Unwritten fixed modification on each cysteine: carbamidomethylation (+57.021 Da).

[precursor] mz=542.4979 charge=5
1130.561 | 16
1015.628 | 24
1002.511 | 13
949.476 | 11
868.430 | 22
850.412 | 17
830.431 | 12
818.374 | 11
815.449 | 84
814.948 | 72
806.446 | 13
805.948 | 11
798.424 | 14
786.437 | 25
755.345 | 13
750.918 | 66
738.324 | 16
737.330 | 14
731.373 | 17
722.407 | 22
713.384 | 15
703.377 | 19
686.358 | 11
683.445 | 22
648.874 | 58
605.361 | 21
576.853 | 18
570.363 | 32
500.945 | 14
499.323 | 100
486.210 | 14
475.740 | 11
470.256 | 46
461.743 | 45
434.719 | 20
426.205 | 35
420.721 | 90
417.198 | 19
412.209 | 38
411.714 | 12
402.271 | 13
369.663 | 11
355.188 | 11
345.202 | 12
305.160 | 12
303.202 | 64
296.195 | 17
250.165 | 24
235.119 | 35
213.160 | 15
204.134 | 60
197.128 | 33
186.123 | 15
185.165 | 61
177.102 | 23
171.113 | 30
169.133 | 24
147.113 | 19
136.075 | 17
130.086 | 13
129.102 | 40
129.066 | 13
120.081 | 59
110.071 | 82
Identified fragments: 147.113 y1 | 204.134 y2 | 303.202 y3 | 402.271 y4 | 499.323 y5 | 250.165 y5++ | 570.363 y6 | 683.445 y7 | 1015.628 y10 | 576.853 y11++ | 605.361 y12++ | 648.874 y13++ | 722.407 y14++ | 750.918 y15++ | 500.945 y15+++ | 786.437 y16++ | 814.948 y17++ | 235.119 b2 | 755.345 b6 | 868.430 b7 | 434.719 b7++ | 949.476 b18++ | 129.102 y1-H2O | 130.086 y1-NH3 | 186.123 y2-H2O | 805.948 y17-H2O++ | 345.202 b3-H2O | 737.330 b6-H2O | 738.324 b6-NH3 | 369.663 b6-NH3++ | 850.412 b7-H2O | 426.205 b7-NH3++ | 475.740 b8-NH3++ | 129.066 internal GA | 169.133 internal PV-CO | 171.113 internal IG | 185.165 internal IV-CO | 197.128 internal PV | 213.160 internal IV | 296.195 internal PVV | 731.373 internal PKYDNI | 110.071 imm(H) | 120.081 imm(F) | 136.075 imm(Y) | 806.446 y17-H2O++ isotope | 815.449 y17++ isotope
What it could be:
#1 HPKYDNIVIGAGFSGHGFKLAPVVGK	99%
Chemical formula: C127H194N34O32
Theoretical neutral mass: 2707.4598 Da
Precursor error: -2.5 ppm
Share of listed intensity explained: 77%
Source protein: Peroxisomal sarcosine oxidase (PIPOX, Q9P0Z9)
Position in protein: 334-359
Taxon: Homo sapiens
Precursor neutral mass: 2707.453 Da
Order not fixed by the main ion series: H1-P2, K3-N6, V8-I9, G17-F18

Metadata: Sample origin: Homo sapiens. Proteins were subjected to digestion with trypsin. Fragmentation | HCD.